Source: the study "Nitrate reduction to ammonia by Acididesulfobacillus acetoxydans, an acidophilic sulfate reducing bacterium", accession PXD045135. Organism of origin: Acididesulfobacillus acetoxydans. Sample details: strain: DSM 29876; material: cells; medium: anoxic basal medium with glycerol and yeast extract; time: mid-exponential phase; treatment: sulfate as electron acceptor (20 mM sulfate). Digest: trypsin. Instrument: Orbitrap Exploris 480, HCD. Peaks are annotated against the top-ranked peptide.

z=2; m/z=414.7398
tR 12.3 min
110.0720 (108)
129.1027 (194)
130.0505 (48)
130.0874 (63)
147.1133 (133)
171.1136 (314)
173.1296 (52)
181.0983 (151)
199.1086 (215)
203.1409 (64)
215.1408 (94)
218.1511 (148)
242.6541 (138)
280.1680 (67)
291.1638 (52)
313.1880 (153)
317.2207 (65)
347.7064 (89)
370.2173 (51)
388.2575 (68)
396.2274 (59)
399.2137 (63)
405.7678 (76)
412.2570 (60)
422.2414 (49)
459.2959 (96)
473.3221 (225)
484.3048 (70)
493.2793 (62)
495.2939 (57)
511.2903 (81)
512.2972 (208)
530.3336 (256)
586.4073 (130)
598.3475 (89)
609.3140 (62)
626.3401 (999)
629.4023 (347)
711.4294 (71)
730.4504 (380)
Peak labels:
- 203.1409: y2
- 399.2137: b4
- 512.2972: b5
- 626.3401: b6
- 370.2173: b7(2+)
- 412.2570: y4-18
- 609.3140: b6-17
- 484.3048: a5
- 598.3475: a6
Rank 1: ARNGLNIA
Confidence in the match: confident, 98%
Modifications: none
Monoisotopic mass: 827.4613 Da
Precursor mass error: +4.5 ppm
Share of listed intensity explained: 29%
Bonds covered: 4 of 7
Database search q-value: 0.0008
Protein match: D-tagatose-1,6-bisphosphate aldolase subunit GatY (DEACI_0378, A0A8S0WVP0)
Position in protein: 284-291
Protein's organism: Acididesulfobacillus acetoxydans
Neutral mass: 827.465 Da